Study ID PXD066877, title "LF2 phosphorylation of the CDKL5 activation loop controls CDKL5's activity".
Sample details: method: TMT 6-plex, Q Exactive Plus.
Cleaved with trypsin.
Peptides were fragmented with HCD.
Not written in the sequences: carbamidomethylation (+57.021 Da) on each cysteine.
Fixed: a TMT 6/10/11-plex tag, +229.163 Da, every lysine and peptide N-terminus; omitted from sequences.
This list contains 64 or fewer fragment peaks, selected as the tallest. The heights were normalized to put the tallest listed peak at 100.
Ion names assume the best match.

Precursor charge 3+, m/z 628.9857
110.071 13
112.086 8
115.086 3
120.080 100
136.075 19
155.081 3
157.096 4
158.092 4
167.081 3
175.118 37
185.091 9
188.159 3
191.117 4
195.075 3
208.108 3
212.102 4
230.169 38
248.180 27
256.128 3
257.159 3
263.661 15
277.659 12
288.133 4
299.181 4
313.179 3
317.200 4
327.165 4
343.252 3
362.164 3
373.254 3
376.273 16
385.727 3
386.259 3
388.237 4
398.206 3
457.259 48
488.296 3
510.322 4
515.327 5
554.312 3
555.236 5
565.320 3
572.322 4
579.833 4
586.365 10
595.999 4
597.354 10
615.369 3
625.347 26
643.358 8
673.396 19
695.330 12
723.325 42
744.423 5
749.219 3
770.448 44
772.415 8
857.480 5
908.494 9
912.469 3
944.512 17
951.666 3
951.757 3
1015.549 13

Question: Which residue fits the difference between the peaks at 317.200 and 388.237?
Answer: Here the gap is 71.037, a match for alanine (A) with its residue mass of 71.037.

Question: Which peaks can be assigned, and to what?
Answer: 120.080: immonium F, 457.259: b3-H3PO4, 770.448: y8, 723.325: b5, 230.169: whole tag, 175.118: y1, 625.347: b5-H3PO4, 673.396: y7, 944.512: y10, 1015.549: y11, 695.330: a5, 586.365: y6, 185.091: int(SP), 772.415: b6-H3PO4, 112.086: immonium R-NH3, 555.236: b3, 857.480: y9, 515.327: y5, 327.165: int(PSAA), 158.092: y1-NH3, 157.096: int(SP-CO), 388.237: b2, 317.200: b1, 257.159: y2-NH3, 256.128: int(PSA), 167.081: int(SP-H2O), 554.312: b4-H3PO4, 385.727: y8^2, 373.254: y3

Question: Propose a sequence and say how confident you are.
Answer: SAS(ph)PAFASSPSAAAVVR (confidence 99%)

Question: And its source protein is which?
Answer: Cyclic nucleotide-binding domain-containing protein (CHLRE_08g367950v5, A0A2K3DH11), residues 1335 to 1351.

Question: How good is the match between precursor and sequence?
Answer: theoretical_mz=628.9855; error=+0.4 ppm.

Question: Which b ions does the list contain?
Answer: b1, b2, b3 and b5.

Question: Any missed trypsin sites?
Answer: No, none.